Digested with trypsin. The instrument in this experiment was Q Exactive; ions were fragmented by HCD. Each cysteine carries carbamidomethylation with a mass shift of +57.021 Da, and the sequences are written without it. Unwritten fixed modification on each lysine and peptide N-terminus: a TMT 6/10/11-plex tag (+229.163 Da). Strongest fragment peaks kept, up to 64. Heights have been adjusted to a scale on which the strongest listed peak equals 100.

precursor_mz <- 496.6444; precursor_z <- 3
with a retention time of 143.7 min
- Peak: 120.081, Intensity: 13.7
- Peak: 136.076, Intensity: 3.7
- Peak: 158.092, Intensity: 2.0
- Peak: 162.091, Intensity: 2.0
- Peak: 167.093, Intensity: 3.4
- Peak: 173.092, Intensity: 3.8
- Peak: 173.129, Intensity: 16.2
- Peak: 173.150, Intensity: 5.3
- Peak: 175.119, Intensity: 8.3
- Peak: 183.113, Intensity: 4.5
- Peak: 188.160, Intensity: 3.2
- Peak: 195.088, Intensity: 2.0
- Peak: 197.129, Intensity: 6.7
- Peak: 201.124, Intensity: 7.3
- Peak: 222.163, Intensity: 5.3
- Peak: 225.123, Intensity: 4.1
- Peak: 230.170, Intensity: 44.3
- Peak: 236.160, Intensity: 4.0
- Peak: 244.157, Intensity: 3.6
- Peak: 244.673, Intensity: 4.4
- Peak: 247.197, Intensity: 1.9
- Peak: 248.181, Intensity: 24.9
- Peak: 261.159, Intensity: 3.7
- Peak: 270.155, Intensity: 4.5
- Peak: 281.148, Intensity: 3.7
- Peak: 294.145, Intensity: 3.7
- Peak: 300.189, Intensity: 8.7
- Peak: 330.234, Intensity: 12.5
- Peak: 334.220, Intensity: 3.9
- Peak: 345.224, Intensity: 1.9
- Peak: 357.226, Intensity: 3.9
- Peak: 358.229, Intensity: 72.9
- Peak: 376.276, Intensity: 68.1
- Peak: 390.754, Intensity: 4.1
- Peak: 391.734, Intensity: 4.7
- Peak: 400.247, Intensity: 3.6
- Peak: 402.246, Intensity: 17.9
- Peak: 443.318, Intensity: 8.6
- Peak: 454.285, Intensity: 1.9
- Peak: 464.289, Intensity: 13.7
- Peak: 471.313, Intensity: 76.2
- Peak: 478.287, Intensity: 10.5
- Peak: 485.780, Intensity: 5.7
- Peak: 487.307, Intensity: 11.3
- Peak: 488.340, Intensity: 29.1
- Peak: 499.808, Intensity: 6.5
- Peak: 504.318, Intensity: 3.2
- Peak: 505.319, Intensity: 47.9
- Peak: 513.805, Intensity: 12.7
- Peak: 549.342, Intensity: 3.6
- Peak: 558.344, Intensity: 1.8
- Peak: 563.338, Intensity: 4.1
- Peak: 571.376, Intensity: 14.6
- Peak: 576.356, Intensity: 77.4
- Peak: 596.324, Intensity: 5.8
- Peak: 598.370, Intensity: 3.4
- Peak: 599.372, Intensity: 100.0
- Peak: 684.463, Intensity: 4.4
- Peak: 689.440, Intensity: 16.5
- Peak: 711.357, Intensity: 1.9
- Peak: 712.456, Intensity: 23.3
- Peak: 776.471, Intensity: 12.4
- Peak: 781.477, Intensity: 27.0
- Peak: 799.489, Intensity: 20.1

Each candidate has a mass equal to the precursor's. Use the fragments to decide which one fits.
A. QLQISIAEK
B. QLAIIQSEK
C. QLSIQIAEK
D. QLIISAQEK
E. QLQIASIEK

Choice A, QLQISIAEK.

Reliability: near certain, 99%
Ion assignments:
173.129 → internal IS-CO
183.113 → internal IS-H2O
201.124 → internal IS
230.170 → cleaved tag
244.157 → y2-H2O++
330.234 → a1
345.224 → y4++
358.229 → b1
376.276 → y1
443.318 → a2
454.285 → b2-NH3
471.313 → b2
487.307 → y2-H2O
505.319 → y2
558.344 → y3-H2O
571.376 → a3
576.356 → y3
599.372 → b3
684.463 → a4
689.440 → y4
712.456 → b4
776.471 → y5
781.477 → b5-H2O
799.489 → b5